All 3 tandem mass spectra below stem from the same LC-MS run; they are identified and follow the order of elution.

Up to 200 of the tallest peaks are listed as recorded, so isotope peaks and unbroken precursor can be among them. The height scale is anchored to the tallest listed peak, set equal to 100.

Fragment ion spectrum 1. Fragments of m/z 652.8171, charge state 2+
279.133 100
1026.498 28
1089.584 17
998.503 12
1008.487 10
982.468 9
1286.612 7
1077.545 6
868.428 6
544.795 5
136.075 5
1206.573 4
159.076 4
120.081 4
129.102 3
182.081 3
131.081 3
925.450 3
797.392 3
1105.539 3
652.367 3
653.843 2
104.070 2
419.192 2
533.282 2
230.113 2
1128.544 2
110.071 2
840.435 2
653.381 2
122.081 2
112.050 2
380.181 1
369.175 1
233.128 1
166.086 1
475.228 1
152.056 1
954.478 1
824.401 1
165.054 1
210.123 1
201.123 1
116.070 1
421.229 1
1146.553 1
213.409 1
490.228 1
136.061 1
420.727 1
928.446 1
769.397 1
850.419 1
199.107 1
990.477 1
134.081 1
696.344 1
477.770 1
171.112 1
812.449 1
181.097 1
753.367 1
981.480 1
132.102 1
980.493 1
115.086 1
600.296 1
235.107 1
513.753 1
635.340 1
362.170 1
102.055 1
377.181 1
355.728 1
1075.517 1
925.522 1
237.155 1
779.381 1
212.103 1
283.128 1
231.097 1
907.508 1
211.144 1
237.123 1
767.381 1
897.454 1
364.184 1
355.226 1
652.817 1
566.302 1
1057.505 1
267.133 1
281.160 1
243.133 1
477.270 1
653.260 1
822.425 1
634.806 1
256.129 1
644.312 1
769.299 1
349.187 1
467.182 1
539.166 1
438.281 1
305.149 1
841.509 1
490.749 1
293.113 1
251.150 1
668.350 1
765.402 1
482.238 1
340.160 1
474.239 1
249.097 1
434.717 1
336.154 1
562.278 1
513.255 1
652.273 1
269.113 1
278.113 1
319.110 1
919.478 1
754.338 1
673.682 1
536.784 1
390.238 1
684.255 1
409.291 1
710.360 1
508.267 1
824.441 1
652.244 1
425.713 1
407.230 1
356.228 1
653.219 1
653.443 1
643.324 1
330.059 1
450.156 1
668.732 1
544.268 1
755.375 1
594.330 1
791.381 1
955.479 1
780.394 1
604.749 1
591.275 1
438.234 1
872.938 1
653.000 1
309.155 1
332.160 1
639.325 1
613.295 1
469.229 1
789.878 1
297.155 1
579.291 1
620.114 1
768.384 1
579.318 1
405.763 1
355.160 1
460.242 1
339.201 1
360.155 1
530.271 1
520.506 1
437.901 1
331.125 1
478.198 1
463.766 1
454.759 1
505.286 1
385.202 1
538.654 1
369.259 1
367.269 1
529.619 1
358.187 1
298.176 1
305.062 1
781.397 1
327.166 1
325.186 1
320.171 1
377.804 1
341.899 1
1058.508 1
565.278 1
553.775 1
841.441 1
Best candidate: SAAFRYTAGTPY, probability 99%
Modified residues: none; Elemental formula: C60H85N15O18; Intensity explained: 65%; Order taken from the database: S1-A2
Fragment matches:
120.08 imm F
131.08 a2
136.08 imm Y
159.08 b2
171.11 internal TP-28
181.10 internal TP-18
182.08 y1
199.11 internal TP
212.10 b3-18
230.11 b3
256.13 internal GTP
279.13 y2
320.17 internal RY
327.17 internal AGTP
336.15 internal YTA
340.16 b6-17^2
349.19 a4
362.17 y3-18
377.18 b4
380.18 y3
419.19 y4-18
425.71 b8-18^2
434.72 b8^2
490.23 y5-18
505.29 a5
513.75 b10^2
533.28 b5
562.28 b11^2
591.28 y6-18
600.30 y11-18^2
652.82 precursor^2
668.35 a6
696.34 b6
754.34 y7-18
769.40 a7
779.38 b7-18
797.39 b7
840.44 a8
841.44 a8 13C
850.42 b8-18
868.43 b8
897.45 a9
925.45 b9
928.45 y8
998.50 a10
1008.49 b10-18
1026.50 b10
1057.51 y9-18
1058.51 y9-18 13C
1075.52 y9
1105.54 b11-18
1128.54 y10-18
1146.55 y10

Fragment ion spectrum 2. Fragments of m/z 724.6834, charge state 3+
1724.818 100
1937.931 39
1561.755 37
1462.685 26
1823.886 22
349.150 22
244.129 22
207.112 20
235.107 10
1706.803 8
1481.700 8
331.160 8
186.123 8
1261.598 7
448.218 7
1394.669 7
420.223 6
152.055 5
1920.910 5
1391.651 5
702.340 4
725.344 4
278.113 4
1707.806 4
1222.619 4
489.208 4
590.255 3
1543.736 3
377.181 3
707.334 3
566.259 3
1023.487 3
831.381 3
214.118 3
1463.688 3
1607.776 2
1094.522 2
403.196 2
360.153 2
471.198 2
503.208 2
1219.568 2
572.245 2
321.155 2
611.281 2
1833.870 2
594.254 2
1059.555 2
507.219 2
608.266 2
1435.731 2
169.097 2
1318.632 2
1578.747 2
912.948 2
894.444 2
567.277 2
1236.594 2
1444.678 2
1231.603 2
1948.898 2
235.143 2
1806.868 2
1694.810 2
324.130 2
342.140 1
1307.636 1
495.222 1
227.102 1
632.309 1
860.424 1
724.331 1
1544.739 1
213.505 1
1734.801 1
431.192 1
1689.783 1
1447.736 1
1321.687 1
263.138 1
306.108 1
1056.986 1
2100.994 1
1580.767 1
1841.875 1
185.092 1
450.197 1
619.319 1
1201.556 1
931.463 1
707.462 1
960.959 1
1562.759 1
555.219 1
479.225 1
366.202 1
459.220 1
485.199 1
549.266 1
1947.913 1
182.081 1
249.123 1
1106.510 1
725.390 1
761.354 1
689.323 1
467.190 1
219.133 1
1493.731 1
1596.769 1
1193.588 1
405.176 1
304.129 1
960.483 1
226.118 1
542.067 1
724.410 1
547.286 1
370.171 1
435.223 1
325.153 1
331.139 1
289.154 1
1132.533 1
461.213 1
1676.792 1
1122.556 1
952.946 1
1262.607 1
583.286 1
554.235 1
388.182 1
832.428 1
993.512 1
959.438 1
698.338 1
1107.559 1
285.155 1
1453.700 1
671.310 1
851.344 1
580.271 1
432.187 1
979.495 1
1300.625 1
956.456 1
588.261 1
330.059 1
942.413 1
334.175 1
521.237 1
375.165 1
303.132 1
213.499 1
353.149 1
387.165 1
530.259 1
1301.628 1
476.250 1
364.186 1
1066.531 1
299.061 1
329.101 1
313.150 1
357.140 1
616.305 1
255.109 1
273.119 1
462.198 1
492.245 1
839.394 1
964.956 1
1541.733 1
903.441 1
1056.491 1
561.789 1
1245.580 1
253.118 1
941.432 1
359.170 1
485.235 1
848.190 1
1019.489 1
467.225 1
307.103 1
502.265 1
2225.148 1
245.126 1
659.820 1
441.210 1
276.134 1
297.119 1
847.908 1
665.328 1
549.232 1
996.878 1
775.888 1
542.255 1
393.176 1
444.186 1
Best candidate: AYNVYVAERFQEAKGDSPQ, probability 99%
Modified residues: none; Elemental formula: C96H142N26O32; Intensity explained: 72%; Order taken from the database: E8-R9, G15-D16, P18-Q19
Fragment matches:
185.09 internal SP
186.12 internal KG
207.11 a2
214.12 internal NV
226.12 y2-18
227.10 y2-17
235.11 b2
235.14 internal VY-28
244.13 y2
263.14 internal VY
276.13 internal FQ
278.11 internal YN
313.15 y3-18
321.16 a3
331.14 b3-18
331.16 y3
334.18 internal YVA
349.15 b3
357.14 internal GDSP
377.18 internal YNV
387.17 internal FQE-18
388.18 internal KGDS
405.18 internal FQE
420.22 a4
431.19 b4-17
448.22 b4
476.25 internal NVYV
485.20 y5-18
503.21 y5
583.29 a5
594.25 b5-17
611.28 b5
702.34 y7
831.38 y8
903.44 y16-18^2
941.43 y9-18
942.41 y9-17
959.44 y9
960.96 y17-17^2
964.96 b17^2
1066.53 b9
1106.51 y10
1245.58 y11-17
1391.65 y12
1444.68 y13-18
1462.69 y13
1463.69 y13 13C
1541.73 b13
1543.74 y14-18
1544.74 y14-18 13C
1561.76 y14
1562.76 y14 13C
1706.80 y15-18
1707.81 y15-18 13C
1724.82 y15
1806.87 y16-17
1823.89 y16
1841.88 b16
1920.91 y17-17
1937.93 y17
2100.99 y18

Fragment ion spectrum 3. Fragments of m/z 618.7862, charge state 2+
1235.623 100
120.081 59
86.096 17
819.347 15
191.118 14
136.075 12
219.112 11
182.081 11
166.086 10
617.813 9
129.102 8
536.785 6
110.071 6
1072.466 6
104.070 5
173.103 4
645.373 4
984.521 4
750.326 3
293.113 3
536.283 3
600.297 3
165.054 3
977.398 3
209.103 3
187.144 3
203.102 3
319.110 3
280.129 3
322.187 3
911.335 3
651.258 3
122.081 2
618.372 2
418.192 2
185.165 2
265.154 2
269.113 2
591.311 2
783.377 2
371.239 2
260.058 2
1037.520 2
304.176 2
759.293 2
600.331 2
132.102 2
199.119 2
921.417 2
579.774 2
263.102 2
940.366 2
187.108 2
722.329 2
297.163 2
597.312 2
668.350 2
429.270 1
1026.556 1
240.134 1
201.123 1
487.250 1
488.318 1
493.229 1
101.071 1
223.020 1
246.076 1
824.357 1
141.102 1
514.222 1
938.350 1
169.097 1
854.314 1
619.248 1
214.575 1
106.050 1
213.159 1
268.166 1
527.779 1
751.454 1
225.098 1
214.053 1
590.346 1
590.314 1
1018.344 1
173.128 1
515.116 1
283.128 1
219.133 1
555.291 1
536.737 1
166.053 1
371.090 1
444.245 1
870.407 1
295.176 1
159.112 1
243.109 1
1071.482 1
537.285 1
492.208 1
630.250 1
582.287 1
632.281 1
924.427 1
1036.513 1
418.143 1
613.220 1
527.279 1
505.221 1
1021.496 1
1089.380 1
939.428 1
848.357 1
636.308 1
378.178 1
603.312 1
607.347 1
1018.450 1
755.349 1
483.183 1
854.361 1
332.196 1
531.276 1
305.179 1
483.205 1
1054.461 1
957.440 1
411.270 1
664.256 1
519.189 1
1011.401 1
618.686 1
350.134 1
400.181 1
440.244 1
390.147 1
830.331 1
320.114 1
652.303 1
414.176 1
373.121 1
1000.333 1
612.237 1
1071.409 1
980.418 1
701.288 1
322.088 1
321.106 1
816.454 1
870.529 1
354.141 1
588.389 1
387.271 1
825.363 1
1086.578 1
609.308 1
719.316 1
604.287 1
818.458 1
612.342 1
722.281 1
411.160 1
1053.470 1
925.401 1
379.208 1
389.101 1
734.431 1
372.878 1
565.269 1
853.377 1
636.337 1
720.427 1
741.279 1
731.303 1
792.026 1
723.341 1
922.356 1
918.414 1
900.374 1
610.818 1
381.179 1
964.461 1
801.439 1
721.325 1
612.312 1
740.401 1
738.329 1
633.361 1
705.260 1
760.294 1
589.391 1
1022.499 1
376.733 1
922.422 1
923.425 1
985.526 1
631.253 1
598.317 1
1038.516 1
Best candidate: FALQHADSSNF, probability 99%
Modified residues: none; Elemental formula: C55H77N15O18; Intensity explained: 29%; Order taken from the database: F1-A2, Q4-H5
Fragment matches:
86.10 imm L/I
101.07 imm Q
110.07 imm H
120.08 imm F
166.09 y1
191.12 a2
219.11 b2
263.10 y2-17
280.13 y2
332.20 b3
350.13 y3-17
379.21 internal LQH
411.16 internal HADS
536.74 y10-17^2
597.31 b5
598.32 b5 13C
668.35 b6
783.38 b7
853.38 b8-17
870.41 b8
939.43 b9-18
957.44 b9
1018.45 y9
1053.47 b10-18
1054.46 b10-17
1071.48 b10
1072.47 y10-17

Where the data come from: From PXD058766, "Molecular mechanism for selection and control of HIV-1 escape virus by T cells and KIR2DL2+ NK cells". Species listed for the study: Homo sapiens and Human immunodeficiency virus 1. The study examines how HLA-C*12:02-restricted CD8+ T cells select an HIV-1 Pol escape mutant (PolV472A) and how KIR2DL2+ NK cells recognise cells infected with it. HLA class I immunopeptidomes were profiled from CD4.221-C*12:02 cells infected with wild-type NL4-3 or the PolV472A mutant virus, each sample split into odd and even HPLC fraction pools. Recorded for this sample: strain: CD4.221-C*12:02; material: B lymphoblastoid cells; treatment: HIV-1 NL4-3 infection; genotype: virus wild type; time: 3 days post infection; extract: HLA class I peptides (W6/32 immunoprecipitation); fraction: odd fraction pool. No enzymatic digestion preceded the measurement of these peptides. Tandem mass spectra were obtained on Q Exactive HF.